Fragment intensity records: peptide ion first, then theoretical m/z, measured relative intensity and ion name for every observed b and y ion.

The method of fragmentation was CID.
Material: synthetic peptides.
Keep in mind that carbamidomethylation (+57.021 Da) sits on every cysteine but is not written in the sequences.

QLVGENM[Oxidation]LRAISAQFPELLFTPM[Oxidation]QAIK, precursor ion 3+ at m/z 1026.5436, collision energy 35
331.234 | 200 = y3
341.218 | 200 = b3
459.293 | 700 = y4
476.252 | 200 = y8(2+)
527.282 | 300 = b5
529.277 | 300 = b9(2+)
532.794 | 300 = y9(2+)
589.336 | 500 = y10(2+)
606.328 | 700 = y5
621.337 | 400 = b11(2+)
641.325 | 600 = b6
653.857 | 400 = y11(2+)
664.853 | 300 = b12(2+)
700.372 | 800 = b13(2+)
702.384 | 3701 = y12(2+)
703.381 | 5801 = y6
764.401 | 2400 = b14(2+)
775.918 | 1899 = y13(2+)
788.361 | 1000 = b7
804.428 | 6001 = y7
837.935 | 4399 = b15(2+)
839.947 | 1200 = y14(2+)
875.466 | 700 = y15(2+)
886.462 | 1100 = b16(2+)
901.445 | 1300 = b8
918.982 | 1500 = y16(2+)
950.983 | 700 = b17(2+)
951.497 | 10000 = y8
975.524 | 800 = y17(2+)
1007.525 | 7002 = b18(2+)
1011.042 | 1300 = y18(2+)
1057.546 | 900 = b9
1064.581 | 7998 = y9
1089.093 | 500 = y19(2+)
1128.583 | 2500 = b10
1137.601 | 4500 = b20(2+)
1177.665 | 1700 = y10
1188.125 | 5601 = b21(2+)
1219.153 | 400 = y21(2+)
1236.651 | 3999 = b22(2+)
1241.667 | 2400 = b11
1276.174 | 700 = y22(2+)
1306.708 | 1000 = y11
1310.169 | 500 = b23(2+)
1328.699 | 700 = b12
1340.695 | 500 = y23(2+)
1369.206 | 700 = y24(2+)
1374.198 | 900 = b24(2+)
1399.736 | 1300 = b13
1403.760 | 9199 = y12
1409.717 | 500 = b25(2+)
1418.740 | 1300 = y25(2+)
1466.259 | 3000 = b26(2+)
1527.795 | 800 = b14
1550.829 | 1400 = y13
1674.863 | 2100 = b15
1678.887 | 400 = y14
1749.924 | 200 = y15
1836.956 | 300 = y16

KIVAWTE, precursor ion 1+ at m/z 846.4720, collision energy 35
249.108 | 100 = y2
341.255 | 1000 = b3
412.292 | 2000 = b4
435.187 | 500 = y3
506.225 | 200 = y4
598.371 | 10000 = b5
605.293 | 900 = y5
699.419 | 5898 = b6
718.377 | 500 = y6

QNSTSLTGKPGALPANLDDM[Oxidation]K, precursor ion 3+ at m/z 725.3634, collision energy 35
243.109 | 200 = b2
294.148 | 1600 = y2
330.141 | 200 = b3
409.175 | 600 = y3
431.188 | 200 = b4
460.213 | 5298 = y8(2+)
516.755 | 600 = y9(2+)
518.221 | 200 = b5
524.202 | 1700 = y4
552.274 | 200 = y10(2+)
628.336 | 800 = b13(2+)
629.311 | 5200 = y12(2+)
631.305 | 300 = b6
637.286 | 300 = y5
676.862 | 100 = b14(2+)
693.358 | 1000 = y13(2+)
712.381 | 200 = b15(2+)
732.352 | 100 = b7
751.329 | 800 = y6
772.393 | 7300 = y15(2+)
789.374 | 200 = b8
822.366 | 600 = y7
825.944 | 500 = b17(2+)
828.935 | 3301 = y16(2+)
872.451 | 3899 = y17(2+)
883.458 | 300 = b18(2+)
917.469 | 400 = b9
919.419 | 10000 = y8
922.975 | 3101 = y18(2+)
940.971 | 700 = b19(2+)
966.491 | 4900 = y19(2+)
1014.521 | 400 = b10
1023.512 | 400 = y20(2+)
1032.503 | 500 = y9
1103.540 | 100 = y10
1160.562 | 100 = y11
1255.664 | 500 = b13
1257.614 | 1200 = y12

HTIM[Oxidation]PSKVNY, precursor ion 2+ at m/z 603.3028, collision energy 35
239.114 | 4546 = b2
296.124 | 2727 = y2
342.163 | 4546 = b6(2+)
352.198 | 909 = b3
455.744 | 3635 = b8(2+)
499.233 | 8184 = b4
512.766 | 10000 = b9(2+)
523.287 | 1818 = y4
596.286 | 909 = b5
683.318 | 1818 = b6
707.372 | 6362 = y6
811.413 | 2727 = b7
854.408 | 3635 = y7
910.482 | 1818 = b8
967.492 | 6362 = y8
1068.539 | 1818 = y9